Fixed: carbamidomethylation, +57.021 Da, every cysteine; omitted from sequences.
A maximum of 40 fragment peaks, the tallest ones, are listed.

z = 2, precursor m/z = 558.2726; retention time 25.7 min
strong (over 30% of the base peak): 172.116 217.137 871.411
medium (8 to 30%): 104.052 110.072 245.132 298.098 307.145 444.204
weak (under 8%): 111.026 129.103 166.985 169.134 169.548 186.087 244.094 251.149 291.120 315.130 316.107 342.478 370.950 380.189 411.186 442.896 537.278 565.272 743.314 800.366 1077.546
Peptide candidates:
1. MIANELHCK (confidence 95%)
Modified residues: only the fixed ones | Formula: C46H78N14O14S2 | Precursor error: +3.9 ppm | Matched intensity: 76% | Bond coverage: 4 of 8 | Neutral mass: 1114.531 Da
Assignments:
- a2, 217.137
- y7, 871.411
- immonium M, 104.052
- y3, 444.204
- immonium H, 110.072
- y2, 307.145
- internal HC, 298.098
- b2, 245.132
- internal ANE, 315.130
- y6, 800.366
- internal LH, 251.149
- internal AN, 186.087
- y1-H2O, 129.103
- internal NE, 244.094

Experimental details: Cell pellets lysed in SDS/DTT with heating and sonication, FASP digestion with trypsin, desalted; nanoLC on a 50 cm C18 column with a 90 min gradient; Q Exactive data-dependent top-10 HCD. Cleavage enzyme: trypsin. Acquisition instrument: Q Exactive.